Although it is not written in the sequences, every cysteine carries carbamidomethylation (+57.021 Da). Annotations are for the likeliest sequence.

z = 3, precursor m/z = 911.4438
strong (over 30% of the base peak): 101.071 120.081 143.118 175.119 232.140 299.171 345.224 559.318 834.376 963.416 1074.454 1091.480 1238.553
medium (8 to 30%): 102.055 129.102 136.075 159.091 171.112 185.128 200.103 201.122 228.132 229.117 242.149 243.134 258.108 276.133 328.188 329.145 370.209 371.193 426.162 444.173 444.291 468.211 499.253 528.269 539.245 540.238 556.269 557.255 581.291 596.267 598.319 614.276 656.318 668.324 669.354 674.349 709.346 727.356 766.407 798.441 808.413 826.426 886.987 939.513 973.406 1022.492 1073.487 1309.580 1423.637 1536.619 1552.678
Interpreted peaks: y1 at 175.119 | y2 at 232.140 | y3 at 345.224 | y4 at 444.291 | y5 at 559.318 | y6 at 674.349 | y7 at 834.376 | y8 at 963.416 | y9 at 1091.480 | y10 at 1238.553 | y11 at 1309.580 | y12 at 1423.637 | y13 at 1552.678 | b2 at 171.112 | b3 at 299.171 | b4 at 370.209 | b5 at 499.253 | b6 at 614.276 | b7 at 727.356 | b8 at 826.426 | b9 at 939.513 | y9-NH3 at 1074.454 | b6-H2O at 596.267 | b7-H2O at 709.346 | b8-H2O at 808.413 | a2 at 143.118 | internal AL at 185.128 | internal QA at 200.103 | internal DL-CO at 201.122 | internal DL at 229.117 | internal IQ at 242.149 | internal LE at 243.134 | internal QE at 258.108 | internal FQ at 276.133 | internal DLV at 328.188 | internal QAE at 329.145 | internal GALE at 371.193 | internal QAED at 444.173 | Q immonium at 101.071 | E immonium at 102.055 | F immonium at 120.081
First choice: GIQAEDLVIGALENAFQECDDVIGR - confident, 99%
PTMs: only the fixed ones | Formula: C116H186N32O42S | Theoretical neutral mass: 2731.3123 Da | Precursor error: -1.0 ppm | Share of listed intensity explained: 78% | Backbone bonds with an ion: 21 of 24 | Taxon: Mus musculus | Neutral mass: 2731.310 Da

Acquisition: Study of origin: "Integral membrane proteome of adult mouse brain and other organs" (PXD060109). Biological source: Mus musculus. Experimental condition: genotype: wild type; material: spleen; extract: integral membrane fraction (carbonate-extracted); time: adult. Digestion enzyme: trypsin.